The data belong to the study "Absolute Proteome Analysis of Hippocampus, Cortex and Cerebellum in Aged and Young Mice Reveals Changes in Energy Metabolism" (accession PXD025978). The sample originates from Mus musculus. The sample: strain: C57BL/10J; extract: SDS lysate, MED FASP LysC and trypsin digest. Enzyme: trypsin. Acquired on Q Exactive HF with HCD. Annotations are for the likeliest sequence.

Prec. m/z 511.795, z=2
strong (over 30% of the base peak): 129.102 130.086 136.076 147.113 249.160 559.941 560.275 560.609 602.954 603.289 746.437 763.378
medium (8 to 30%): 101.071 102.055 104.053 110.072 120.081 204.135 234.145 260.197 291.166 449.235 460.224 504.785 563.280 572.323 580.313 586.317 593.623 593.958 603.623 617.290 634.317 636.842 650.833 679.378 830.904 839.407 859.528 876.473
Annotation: {"147.11": "y1 +K", "260.20": "y2 +I", "746.44": "y6", "859.53": "y7 +I", "763.38": "b6", "876.47": "b7 +I", "129.10": "y1-H2O", "130.09": "y1-NH3", "249.16": "a2", "136.08": "imm(Y)"}
Call: YICNRIIK (fairly high)
Formula: C46H79N13O11S
Matched intensity: 42%
Order not shown by the fragments: C3-I6